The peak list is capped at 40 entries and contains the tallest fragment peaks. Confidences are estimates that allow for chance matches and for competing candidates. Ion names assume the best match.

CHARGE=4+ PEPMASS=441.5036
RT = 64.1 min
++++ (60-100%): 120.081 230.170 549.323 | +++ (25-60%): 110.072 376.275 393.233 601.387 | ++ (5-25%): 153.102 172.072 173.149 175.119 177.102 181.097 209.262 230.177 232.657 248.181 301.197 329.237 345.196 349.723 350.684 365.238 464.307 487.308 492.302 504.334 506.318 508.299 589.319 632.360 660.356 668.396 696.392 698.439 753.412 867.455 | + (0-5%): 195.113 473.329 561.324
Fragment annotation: immonium F (120.081); int(GN) (172.072); int(PP) (195.113); whole tag (230.170); y(3)^2 (301.197); y(4)^2 (349.723); a(1) (365.238); y(1) (376.275); b(1) (393.233); a(2) (464.307); y(2)-17 (487.308); b(2) (492.302); y(2) (504.334); b(3) (549.323); y(3) (601.387); a(4) (668.396); b(4) (696.392); y(4) (698.439); b(5) (753.412); b(6) (867.455)
Best hit: (+229.16)-YVGFGNTPPPQK(+229.16)
Est. probability: 0.99
Modified residues: a TMT 6/10/11-plex tag on the N-terminus and a TMT 6/10/11-plex tag on K12
Chemical formula: C77[13C]8H129N17[15N]2O21
Precursor mass error: +1.9 ppm
Cleavages seen: 10 of 11
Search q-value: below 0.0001
Source protein: ADP-ribosylation factor GTPase-activating protein 1 (ARFGAP1, Q8N6T3)
Organism: Homo sapiens
Residues the ladder does not order: T7-P8

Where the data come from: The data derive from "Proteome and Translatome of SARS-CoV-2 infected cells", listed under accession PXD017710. Organism of origin: Homo sapiens. Recorded for this sample: run type: fraction series; material: cells; fraction: 6. Protease used: trypsin. Note that the data were acquired on Q Exactive HF with HCD fragmentation.